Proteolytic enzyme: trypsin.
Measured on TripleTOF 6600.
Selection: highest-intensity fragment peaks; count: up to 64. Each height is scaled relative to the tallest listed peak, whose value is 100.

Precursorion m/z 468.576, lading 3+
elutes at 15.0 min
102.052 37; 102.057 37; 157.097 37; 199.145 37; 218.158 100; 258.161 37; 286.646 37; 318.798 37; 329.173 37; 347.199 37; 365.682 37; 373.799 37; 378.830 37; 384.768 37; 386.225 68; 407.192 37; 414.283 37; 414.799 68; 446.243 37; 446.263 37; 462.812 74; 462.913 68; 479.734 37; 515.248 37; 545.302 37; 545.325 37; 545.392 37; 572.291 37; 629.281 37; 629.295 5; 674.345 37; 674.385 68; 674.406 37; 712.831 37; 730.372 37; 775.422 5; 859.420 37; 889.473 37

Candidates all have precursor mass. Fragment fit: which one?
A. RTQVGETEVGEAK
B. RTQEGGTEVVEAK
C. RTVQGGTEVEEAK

Option B. Per candidate, the matched b and y ions number 5 for A, 17 for B and 4 for C.

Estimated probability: 99%
Marked peaks: imm(E) 102.057, internal VV 199.145, y2 218.158, b2 258.161, b5(2+) 286.646, y3-H2O 329.173, y3 347.199, b7(2+) 365.682, b3 386.225, y4 446.263, precursor-NH3(3+) 462.913, b9(2+) 479.734, b4 515.248, y5 545.325, b5 572.291, b6 629.295, y6 674.385, b7 730.372, y7 775.422, b8 859.420, y9 889.473